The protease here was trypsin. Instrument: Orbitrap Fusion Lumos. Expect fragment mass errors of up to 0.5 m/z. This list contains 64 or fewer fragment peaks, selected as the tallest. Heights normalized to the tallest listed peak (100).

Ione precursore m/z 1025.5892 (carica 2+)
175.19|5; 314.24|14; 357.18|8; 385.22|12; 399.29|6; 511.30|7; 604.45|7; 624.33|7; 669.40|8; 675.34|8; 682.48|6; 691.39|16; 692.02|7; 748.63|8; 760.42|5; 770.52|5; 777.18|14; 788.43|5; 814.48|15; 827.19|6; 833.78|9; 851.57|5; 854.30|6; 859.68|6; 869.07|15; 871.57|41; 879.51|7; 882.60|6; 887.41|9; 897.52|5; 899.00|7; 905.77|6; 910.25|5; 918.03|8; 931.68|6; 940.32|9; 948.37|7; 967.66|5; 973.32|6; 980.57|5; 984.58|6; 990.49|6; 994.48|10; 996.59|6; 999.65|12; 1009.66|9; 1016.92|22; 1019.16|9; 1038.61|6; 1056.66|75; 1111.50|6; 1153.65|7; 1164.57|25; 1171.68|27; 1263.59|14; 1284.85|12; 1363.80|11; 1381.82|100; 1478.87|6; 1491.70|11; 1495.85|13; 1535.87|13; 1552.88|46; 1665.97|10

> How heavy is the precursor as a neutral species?
2049.164 Da = 2 × (m/z − 1.00728).

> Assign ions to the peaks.
175.19 (y1+), 604.45 (y5+), 814.48 (y7+), 871.57 (y8+), 999.65 (y9+), 1056.66 (y10+), 1171.68 (y11+), 1284.85 (y12+), 1381.82 (y13+), 691.39 (y13++), 1495.85 (y14+), 748.63 (y14++), 1552.88 (y15+), 777.18 (y15++), 1665.97 (y16+), 833.78 (y16++), 869.07 (y17++), 314.24 (b3+), 385.22 (b4+), 669.40 (b7+), 879.51 (b9+), 994.48 (b10+), 399.29 (y3-NH3+), 1038.61 (y10-H2O+), 1153.65 (y11-H2O+), 1363.80 (y13-H2O+), 682.48 (y13-H2O++), 1478.87 (y14-NH3+), 1535.87 (y15-NH3+), 357.18 (a4+), 851.57 (a9+), 1016.92 (prec-H2O++)

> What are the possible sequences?
  VVDALGNPIDGKGPITSKLR | very high